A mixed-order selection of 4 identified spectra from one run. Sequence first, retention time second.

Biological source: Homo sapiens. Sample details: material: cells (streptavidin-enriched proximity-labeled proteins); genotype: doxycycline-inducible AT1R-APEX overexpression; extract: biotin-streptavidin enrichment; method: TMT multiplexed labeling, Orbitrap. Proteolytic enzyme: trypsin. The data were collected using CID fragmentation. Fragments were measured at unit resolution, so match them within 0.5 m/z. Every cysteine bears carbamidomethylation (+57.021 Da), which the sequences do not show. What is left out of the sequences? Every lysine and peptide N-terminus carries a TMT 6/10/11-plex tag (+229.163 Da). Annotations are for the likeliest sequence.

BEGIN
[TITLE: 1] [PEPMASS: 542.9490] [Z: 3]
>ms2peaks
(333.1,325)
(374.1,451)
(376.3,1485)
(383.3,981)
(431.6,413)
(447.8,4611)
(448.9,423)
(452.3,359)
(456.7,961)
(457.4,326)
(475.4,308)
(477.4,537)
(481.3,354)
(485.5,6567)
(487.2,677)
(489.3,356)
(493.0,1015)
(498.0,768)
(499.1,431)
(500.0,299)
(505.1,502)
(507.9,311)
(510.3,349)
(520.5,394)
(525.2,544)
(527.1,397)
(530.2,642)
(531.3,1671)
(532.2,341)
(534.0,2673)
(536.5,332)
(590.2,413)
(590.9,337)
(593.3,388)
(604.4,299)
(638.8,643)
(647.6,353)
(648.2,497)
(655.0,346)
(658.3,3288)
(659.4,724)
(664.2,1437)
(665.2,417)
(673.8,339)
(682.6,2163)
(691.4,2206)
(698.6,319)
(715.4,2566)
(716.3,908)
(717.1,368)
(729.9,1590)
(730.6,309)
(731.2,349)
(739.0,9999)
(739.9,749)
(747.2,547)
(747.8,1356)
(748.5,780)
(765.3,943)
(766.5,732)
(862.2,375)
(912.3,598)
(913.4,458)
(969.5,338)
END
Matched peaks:
y3	333.1
b5++	383.3
b6-H2O++	447.8
b6++	456.7
b7++	485.5
b8++	534.0
b3	593.3
y6	658.3
y6 isotope	659.4
b4	664.2
b4 isotope	665.2
b11++	691.4
y7	715.4
y7 isotope	716.3
b12-H2O++	739.0
b12++	747.8
b5	765.3
b6	912.3
b7	969.5
Candidate: DFTATFGPLDSLN, 90%
Retention time: 65.6 min

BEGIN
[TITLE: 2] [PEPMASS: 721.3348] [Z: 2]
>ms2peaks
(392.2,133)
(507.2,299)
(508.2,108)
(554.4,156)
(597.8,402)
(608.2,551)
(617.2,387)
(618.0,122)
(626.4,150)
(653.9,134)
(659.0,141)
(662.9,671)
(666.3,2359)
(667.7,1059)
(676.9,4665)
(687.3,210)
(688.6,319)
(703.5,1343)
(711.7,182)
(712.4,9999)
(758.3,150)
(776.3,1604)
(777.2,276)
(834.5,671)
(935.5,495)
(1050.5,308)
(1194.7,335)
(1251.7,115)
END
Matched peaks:
y5	392.2
y6	507.2
y6 isotope	508.2
y7	608.2
b4	666.3
parent-H2O++	712.4
y9	776.3
y9 isotope	777.2
b6	834.5
b7	935.5
b8	1050.5
b10	1194.7
b11	1251.7
Candidate: YDSAPATDGSGTA, 99%
Retention time: 7.9 min

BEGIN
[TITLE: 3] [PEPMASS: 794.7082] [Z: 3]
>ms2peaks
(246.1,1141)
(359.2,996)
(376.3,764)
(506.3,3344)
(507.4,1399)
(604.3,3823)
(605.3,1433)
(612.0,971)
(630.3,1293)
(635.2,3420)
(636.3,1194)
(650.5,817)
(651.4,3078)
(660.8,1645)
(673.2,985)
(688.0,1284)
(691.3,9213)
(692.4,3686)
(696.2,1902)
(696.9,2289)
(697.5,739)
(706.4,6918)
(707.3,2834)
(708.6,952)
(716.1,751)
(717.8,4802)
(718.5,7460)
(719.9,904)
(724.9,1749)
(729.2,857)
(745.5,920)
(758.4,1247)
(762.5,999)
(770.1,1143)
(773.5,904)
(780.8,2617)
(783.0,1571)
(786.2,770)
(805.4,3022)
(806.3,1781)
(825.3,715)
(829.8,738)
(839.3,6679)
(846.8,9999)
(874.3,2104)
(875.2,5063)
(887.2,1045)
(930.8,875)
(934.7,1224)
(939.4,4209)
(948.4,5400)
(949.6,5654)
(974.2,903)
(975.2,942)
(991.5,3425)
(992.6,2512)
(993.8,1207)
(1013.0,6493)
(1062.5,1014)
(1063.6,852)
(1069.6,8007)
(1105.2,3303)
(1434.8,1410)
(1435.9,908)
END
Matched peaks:
y2	246.1
y3	359.2
y4	506.3
y4 isotope	507.4
b3	604.3
b3 isotope	605.3
y11++	612.0
y5	635.2
y5 isotope	636.3
b4	691.3
b4 isotope	692.4
b10++	696.2
y6	706.4
y6 isotope	707.3
b11-H2O++	716.1
y13++	717.8
b11++	724.9
y7	805.4
y7 isotope	806.3
b13-H2O++	829.8
b13++	839.3
y15++	846.8
b14++	874.3
b15++	939.4
b6	948.4
y9	991.5
y9 isotope	992.6
y10	1062.5
y10 isotope	1063.6
Candidate: TSWSPCPDCAGEVAEFLAR, 99%
Retention time: 62.8 min

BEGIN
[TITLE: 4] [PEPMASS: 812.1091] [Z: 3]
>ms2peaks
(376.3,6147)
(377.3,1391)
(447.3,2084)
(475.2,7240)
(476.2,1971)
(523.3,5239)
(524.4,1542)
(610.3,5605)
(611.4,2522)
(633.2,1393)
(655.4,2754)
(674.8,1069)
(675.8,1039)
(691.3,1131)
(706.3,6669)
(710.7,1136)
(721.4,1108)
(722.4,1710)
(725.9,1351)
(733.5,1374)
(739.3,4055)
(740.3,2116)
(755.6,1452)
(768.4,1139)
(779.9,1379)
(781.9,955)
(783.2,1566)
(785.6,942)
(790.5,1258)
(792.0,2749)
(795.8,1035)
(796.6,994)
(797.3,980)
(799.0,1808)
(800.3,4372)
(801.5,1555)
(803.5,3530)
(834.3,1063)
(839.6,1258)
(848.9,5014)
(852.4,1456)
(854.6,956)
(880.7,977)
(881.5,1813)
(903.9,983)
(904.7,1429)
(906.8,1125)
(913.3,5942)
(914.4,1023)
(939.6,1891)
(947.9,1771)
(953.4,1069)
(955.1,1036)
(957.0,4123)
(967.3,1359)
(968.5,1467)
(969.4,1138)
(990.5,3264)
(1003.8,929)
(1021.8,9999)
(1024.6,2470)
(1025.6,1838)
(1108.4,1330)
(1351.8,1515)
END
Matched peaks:
y1	376.3
y1 isotope	377.3
a3	447.3
b3	475.2
b3 isotope	476.2
y2	523.3
y2 isotope	524.4
y3	610.3
y3 isotope	611.4
b11++	655.4
b12++	706.3
y4-H2O	721.4
y4	739.3
y4 isotope	740.3
b14++	792.0
b15++	848.9
y5	852.4
y14++ or b16-H2O++	903.9
b16++	913.3
b17++	957.0
b8	968.5
b8 isotope	969.4
y7	1024.6
y7 isotope	1025.6
Candidate: SSAPGPLELDLTGDLESFK, 99%
Retention time: 77.8 min